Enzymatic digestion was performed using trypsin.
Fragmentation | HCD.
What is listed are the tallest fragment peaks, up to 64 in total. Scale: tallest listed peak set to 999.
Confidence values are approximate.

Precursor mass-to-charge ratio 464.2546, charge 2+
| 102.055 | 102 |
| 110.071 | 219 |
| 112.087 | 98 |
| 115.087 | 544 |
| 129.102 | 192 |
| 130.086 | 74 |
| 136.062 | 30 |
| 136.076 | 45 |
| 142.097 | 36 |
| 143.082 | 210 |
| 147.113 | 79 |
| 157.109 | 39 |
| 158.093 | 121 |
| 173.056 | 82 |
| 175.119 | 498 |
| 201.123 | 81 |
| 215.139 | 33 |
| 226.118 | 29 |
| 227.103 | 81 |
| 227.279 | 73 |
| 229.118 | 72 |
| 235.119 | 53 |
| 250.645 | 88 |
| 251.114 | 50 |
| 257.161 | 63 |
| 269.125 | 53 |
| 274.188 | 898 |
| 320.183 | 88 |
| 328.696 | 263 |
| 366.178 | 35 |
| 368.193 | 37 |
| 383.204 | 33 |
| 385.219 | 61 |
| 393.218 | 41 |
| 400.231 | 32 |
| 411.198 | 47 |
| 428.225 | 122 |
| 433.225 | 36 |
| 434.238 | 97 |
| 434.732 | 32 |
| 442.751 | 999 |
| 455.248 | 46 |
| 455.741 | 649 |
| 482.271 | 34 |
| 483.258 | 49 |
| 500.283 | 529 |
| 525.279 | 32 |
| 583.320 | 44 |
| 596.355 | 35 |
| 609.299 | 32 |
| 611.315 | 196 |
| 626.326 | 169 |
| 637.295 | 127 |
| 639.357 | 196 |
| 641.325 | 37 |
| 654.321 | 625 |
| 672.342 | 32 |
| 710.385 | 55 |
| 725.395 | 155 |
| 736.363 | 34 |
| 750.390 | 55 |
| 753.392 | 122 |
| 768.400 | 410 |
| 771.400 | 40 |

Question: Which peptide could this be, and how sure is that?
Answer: [+43.0058]-VERPEVR (highly likely, 90%)

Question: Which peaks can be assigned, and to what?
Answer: 175.119 -> y1; 274.188 -> y2; 500.283 -> y4; 250.645 -> y4++; 328.696 -> y5++; 393.218 -> y6++; 143.082 -> b1; 428.225 -> b3; 525.279 -> b4; 654.321 -> b5; 753.392 -> b6; 157.109 -> y1-H2O; 158.093 -> y1-NH3; 257.161 -> y2-NH3; 385.219 -> y3-H2O; 482.271 -> y4-H2O; 483.258 -> y4-NH3; 639.357 -> y5-NH3; 320.183 -> y5-NH3++; 768.400 -> y6-NH3; 411.198 -> b3-NH3; 637.295 -> b5-NH3; 736.363 -> b6-NH3; 368.193 -> b6-H2O++; 115.087 -> a1; 400.231 -> a3; 626.326 -> a5; 725.395 -> a6; 455.248 -> precursor-H2O++; 455.741 -> precursor-NH3++; 201.123 -> int(EV-CO); 227.103 -> int(PE); 229.118 -> int(EV); 383.204 -> int(ERP); 102.055 -> Imm-E; 112.087 -> Imm-R-NH3

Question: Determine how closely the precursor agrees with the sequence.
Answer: With a calculated m/z of 464.2540, the error comes to +1.4 ppm.

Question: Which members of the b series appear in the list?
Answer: b1, b3, b4, b5 and b6.

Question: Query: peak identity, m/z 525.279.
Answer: m/z 525.279 corresponds to b4, i.e. the first 4 residues (VERP), charge 1+.

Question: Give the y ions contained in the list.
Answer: y1, y2, y4, y5 and y6.